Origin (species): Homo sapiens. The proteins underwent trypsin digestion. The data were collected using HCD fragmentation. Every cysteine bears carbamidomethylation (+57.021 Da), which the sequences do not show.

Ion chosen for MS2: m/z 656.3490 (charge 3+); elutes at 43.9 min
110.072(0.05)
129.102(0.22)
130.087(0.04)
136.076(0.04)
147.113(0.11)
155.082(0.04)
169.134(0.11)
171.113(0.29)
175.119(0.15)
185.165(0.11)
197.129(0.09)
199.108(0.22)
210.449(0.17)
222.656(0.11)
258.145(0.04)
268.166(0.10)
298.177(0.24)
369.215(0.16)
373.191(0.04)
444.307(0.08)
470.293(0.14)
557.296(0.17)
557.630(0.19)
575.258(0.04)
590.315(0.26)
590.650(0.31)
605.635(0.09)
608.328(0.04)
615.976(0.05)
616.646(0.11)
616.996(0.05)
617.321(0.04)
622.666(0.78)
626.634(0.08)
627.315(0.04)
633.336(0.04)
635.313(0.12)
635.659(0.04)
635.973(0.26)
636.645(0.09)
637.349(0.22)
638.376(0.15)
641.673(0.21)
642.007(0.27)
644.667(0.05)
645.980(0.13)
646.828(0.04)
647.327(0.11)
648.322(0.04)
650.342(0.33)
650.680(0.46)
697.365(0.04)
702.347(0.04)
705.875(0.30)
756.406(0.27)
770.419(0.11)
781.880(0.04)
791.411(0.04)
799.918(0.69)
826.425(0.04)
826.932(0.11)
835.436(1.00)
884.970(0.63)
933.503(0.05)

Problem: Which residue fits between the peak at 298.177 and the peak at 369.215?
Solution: The gap comes to 71.038. The residue that fits is alanine (A), residue mass 71.037.

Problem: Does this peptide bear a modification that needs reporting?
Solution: None to report.

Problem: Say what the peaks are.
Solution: 110.072: imm H | 169.134: int(PV-28) | 171.113: a2 | 175.119: y1 | 197.129: int(PV) | 199.108: b2 | 222.656: y3^2 | 258.145: int(VAS) | 268.166: int(PVA) | 298.177: b3 | 369.215: b4 | 444.307: y3 | 557.296: b6 | 590.315: y17^3 | 590.650: y17^3 isotope | 622.666: y18^3 | 637.349: y12^2 | 638.376: y5-18 | 647.327: b14-18^2 | 650.342: prec-18^3 | 650.680: prec-17^3 | 697.365: y13-17^2 | 705.875: y13^2 | 756.406: y14^2 | 791.411: y15-17^2 | 799.918: y15^2 | 826.425: y16-18^2 | 826.932: y16-17^2 | 835.436: y16^2 | 884.970: y17^2 | 933.503: y18^2

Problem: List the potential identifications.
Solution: TPVASTHSISSAATPDRIR, 99%